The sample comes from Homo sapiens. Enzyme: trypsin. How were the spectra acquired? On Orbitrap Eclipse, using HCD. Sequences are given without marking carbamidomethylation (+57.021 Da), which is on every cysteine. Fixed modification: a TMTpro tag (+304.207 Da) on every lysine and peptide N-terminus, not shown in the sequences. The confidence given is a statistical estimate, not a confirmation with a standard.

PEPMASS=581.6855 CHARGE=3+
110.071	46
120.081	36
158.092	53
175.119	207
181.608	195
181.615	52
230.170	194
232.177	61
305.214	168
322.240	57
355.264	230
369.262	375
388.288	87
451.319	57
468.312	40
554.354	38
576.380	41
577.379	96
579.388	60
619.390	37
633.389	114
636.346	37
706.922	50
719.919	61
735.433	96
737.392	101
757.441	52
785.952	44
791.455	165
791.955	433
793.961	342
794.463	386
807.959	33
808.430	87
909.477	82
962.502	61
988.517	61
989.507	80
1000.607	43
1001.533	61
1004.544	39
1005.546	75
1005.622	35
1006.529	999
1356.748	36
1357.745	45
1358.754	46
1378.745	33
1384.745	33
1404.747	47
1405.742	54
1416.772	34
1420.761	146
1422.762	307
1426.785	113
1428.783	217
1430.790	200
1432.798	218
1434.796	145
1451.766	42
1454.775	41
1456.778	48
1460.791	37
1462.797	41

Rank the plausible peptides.
KPTATGTFGVR
Confidence in the match: secure
Competing matches: n/a

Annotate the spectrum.
120.081,immonium F
158.092,y1-NH3
175.119,y1
305.214,intact tag
369.262,b1(2+)
468.312,b3(2+)
554.354,b5(2+)
633.389,b7(2+)
636.346,y6
706.922,b8(2+)
735.433,b9(2+)
737.392,y7
808.430,y8
909.477,y9
988.517,y10-H2O
989.507,y10-NH3
1006.529,y10